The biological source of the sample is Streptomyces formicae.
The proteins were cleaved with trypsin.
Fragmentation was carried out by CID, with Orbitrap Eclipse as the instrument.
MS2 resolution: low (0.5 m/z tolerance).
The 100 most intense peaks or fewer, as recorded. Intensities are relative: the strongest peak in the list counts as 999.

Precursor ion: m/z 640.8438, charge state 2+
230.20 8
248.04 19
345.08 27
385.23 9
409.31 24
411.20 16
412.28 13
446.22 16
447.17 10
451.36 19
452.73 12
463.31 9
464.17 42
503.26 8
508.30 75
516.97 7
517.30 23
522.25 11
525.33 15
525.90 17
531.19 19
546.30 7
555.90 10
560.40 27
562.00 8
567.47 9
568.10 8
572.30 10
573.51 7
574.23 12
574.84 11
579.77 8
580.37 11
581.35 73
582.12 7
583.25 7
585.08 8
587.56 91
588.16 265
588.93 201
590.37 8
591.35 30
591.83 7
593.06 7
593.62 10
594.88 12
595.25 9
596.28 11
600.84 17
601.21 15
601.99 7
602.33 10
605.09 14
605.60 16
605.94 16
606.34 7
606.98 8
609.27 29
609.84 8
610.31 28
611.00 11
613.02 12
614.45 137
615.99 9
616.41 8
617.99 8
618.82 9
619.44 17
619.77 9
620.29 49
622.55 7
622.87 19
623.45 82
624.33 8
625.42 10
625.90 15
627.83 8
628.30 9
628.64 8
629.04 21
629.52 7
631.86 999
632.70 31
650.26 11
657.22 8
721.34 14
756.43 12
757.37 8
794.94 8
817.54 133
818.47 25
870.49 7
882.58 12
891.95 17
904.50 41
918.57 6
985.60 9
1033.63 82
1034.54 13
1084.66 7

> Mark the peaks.
| m/z | ion |
|---|---|
| 464.17 | y4 |
| 560.40 | b3 |
| 614.45 | b4-NH3 |
| 631.86 | prec-H2O++ |
| 817.54 | b5 |
| 818.47 | b5 isotope |
| 904.50 | b6 |
| 1033.63 | b7 |
| 1034.54 | b7 isotope |

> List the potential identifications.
{"[TMTpro]-AALAWSEQT": "99%"}